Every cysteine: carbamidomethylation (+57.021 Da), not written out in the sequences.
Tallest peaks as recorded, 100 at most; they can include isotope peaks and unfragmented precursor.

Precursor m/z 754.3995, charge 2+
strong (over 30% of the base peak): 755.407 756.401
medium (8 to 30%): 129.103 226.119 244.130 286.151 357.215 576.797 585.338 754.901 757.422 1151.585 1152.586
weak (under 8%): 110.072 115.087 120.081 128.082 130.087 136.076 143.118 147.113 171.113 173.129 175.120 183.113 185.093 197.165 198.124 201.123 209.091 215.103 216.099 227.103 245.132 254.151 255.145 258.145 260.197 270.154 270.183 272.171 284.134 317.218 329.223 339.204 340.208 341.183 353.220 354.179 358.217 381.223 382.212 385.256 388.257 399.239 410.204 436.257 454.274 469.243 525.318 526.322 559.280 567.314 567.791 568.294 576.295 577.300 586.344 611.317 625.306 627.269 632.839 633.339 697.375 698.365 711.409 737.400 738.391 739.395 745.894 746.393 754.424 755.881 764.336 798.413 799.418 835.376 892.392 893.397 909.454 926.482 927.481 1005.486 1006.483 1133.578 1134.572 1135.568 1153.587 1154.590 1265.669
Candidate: DKLPQQTGDHAGIK (confidence 99%)
Explained intensity: 24%
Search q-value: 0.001
Species: Homo sapiens
Observed mass: 1506.784 Da
Stretches of unproven order: D1-K2, T7-D9
Peak identities: 147.11 (y1); 260.20 (y2); 317.22 (y3); 388.26 (y4); 525.32 (y5); 798.41 (y8); 926.48 (y9); 1151.59 (y11); 576.30 (y11^2); 632.84 (y12^2); 244.13 (b2); 357.22 (b3); 454.27 (b4); 129.10 (y1-H2O); 130.09 (y1-NH3); 909.45 (y9-NH3); 1133.58 (y11-H2O); 226.12 (b2-H2O); 227.10 (b2-NH3); 339.20 (b3-H2O); 436.26 (b4-H2O); 329.22 (a3); 745.89 (p-NH3^2); 354.18 (PQQ internal); 110.07 (Imm-H); 245.13 (b2 iso1); 340.21 (b3-H2O iso1); 358.22 (b3 iso1); 526.32 (y5 iso1); 746.39 (p-NH3^2 iso1); 799.42 (y8 iso1); 927.48 (y9 iso1)

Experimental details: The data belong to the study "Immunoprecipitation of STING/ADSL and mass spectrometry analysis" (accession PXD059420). Organism of origin: Homo sapiens. The digesting enzyme was trypsin. The spectra come from LTQ Orbitrap Elite, and fragmentation was by HCD.